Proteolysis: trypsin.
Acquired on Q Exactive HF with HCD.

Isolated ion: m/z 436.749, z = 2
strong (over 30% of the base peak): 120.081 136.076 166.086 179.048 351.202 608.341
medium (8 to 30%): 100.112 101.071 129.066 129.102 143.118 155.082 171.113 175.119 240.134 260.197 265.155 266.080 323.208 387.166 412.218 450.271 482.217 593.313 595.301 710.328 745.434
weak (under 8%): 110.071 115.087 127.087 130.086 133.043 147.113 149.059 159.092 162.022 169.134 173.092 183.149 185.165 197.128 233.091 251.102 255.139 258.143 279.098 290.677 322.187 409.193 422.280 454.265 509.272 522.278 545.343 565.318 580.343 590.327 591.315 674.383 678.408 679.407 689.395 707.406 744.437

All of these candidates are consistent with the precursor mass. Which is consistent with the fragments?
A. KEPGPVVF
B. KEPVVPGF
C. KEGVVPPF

(A)
How many b and y ions does each candidate match? 8 for A, 4 for B and 3 for C.

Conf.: almost certain, 98%
Assigned peaks: 120.081 -> imm F | 166.086 -> y1 | 240.134 -> b2-18 | 255.139 -> b5^2+ | 258.143 -> b2 | 265.155 -> y2 | 351.202 -> internal PGPV | 412.218 -> b4 | 450.271 -> internal PGPVV | 509.272 -> b5 | 580.343 -> a6 | 590.327 -> b6-18 | 591.315 -> b6-17 | 608.341 -> b6 | 689.395 -> b7-18 | 707.406 -> b7